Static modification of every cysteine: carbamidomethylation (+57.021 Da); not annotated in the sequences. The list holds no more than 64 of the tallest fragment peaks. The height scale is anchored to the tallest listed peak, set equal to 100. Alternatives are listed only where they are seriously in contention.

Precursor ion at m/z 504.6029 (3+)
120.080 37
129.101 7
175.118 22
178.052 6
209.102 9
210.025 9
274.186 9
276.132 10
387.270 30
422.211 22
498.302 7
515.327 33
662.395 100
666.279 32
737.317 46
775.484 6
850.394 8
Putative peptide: HANVEDAIFQLVR (0.99)
Formula: C67H106N20O20 | Theoretical neutral mass: 1510.7892 Da | Share of listed intensity explained: 94% | Bond coverage: 10 of 12 | Species: Amycolatopsis mediterranei
Fragment assignments: Imm-F 120.08, y1 175.12, b2 209.10, y2 274.19, b5²⁺ 276.13, y3 387.27, b4 422.21, y4-NH3 498.30, y4 515.33, y5 662.40, b6 666.28, b7 737.32, y6 775.48, b8 850.39

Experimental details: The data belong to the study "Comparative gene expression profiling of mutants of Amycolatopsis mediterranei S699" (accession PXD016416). Source species: Amycolatopsis mediterranei S699. Experimental condition: material: cells. The proteins had been digested by trypsin. Data were collected on Q Exactive.